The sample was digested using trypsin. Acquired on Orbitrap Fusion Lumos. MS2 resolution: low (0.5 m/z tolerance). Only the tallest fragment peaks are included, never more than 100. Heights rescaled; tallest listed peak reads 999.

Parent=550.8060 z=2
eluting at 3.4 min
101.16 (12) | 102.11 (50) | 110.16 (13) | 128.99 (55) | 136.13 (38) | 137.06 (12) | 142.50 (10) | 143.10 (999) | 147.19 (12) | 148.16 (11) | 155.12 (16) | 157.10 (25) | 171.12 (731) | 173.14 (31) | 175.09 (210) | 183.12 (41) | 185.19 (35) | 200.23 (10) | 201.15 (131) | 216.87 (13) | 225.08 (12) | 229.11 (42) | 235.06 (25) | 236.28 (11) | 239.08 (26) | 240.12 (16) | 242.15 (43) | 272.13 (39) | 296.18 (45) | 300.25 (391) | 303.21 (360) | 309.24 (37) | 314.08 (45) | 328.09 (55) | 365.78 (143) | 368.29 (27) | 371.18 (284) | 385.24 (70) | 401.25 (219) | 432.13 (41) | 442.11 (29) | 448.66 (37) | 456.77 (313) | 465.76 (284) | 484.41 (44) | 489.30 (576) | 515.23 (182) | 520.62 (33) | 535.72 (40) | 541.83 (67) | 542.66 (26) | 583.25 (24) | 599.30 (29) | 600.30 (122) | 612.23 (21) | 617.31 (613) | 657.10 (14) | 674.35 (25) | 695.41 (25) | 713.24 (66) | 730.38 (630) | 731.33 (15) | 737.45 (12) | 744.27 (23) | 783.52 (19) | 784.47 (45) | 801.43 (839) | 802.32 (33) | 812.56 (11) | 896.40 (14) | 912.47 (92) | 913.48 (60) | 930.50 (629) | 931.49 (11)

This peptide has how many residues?
Number of residues: 10.

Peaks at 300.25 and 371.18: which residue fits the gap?
The spacing of 70.93 matches alanine (A), whose residue mass is 71.04.

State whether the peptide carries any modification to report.
None.

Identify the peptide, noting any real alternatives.
AVEALQGEKR (confident)

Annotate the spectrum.
mz,ion
143.10,a2
157.10,y1-H2O
171.12,b2
175.09,y1
272.13,a3
300.25,b3
303.21,y2
309.24,y5 2+
365.78,y6 2+
371.18,b4
401.25,y7 2+
432.13,y3
456.77,y8-H2O 2+
465.76,y8 2+
484.41,b5
489.30,y4
515.23,y9 2+
541.83,precursor-H2O 2+
599.30,y5-H2O
600.30,y5-NH3
612.23,b6
617.31,y5
730.38,y6
731.33,y6 iso1
784.47,y7-NH3
801.43,y7
802.32,y7 iso1
912.47,y8-H2O
930.50,y8
931.49,y8 iso1

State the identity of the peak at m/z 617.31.
m/z 617.31, ion y5, the last 5 residues (QGEKR), charge 1+.

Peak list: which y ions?
y1, y2, y3, y4, y5, y6, y7, y8 and y9.